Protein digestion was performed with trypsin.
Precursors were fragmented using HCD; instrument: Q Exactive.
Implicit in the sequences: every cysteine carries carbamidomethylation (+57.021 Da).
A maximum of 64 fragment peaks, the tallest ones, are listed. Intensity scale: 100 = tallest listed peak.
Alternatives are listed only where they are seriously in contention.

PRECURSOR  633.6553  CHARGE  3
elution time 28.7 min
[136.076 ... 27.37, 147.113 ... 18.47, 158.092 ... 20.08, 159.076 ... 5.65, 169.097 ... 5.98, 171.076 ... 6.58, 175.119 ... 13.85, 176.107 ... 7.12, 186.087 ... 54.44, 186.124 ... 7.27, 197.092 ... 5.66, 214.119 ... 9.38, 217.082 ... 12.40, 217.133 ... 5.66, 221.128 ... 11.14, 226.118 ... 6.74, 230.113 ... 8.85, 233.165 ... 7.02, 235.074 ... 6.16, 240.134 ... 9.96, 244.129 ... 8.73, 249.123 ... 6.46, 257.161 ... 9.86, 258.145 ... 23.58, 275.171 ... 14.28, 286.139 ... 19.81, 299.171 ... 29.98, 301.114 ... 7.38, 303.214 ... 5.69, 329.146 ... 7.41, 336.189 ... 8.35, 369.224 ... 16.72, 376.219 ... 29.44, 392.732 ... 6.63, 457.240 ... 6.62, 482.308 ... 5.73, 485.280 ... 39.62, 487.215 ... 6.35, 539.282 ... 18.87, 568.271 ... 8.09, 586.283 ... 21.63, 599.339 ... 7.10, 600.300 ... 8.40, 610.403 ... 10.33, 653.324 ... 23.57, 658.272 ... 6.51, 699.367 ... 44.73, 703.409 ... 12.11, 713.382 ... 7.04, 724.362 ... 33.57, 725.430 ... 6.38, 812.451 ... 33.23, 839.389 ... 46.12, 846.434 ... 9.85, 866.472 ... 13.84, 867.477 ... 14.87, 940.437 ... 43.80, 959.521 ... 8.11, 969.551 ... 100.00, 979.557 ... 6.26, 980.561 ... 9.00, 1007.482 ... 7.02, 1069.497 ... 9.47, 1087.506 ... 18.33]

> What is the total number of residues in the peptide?
A total of 16 residues.

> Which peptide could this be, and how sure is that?
#1 VNDKEILFTDANYTQK (confidence 0.99)

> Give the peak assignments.
839.389 (y7) | 699.367 (b6) | 940.437 (y8) | 724.362 (y6) | 812.451 (b7) | 376.219 (y3) | 136.076 (imm Y) | 258.145 (y2-NH3) | 653.324 (y5) | 586.283 (b5) | 539.282 (y4) | 147.113 (y1) | 1087.506 (y9) | 275.171 (y2) | 217.082 (internal TD) | 221.128 (internal FT-CO) | 257.161 (y2-H2O) | 1069.497 (y9-H2O) | 214.119 (b2) | 230.113 (internal TQ) | 244.129 (internal DK) | 959.521 (b8) | 568.271 (b5-H2O) | 329.146 (b3) | 301.114 (internal DAN) | 186.124 (a2) | 457.240 (b4) | 249.123 (internal FT) | 487.215 (internal NDKE) | 197.092 (b2-NH3)
Likely co-fragmented peptide: NAIPFDKLPPR (2+), giving 175.119 (y1) | 186.087 (b2) | 299.171 (b3) | 369.224 (y3) | 482.308 (y4) | 610.403 (y5) | 725.430 (y6) | 969.551 (y8)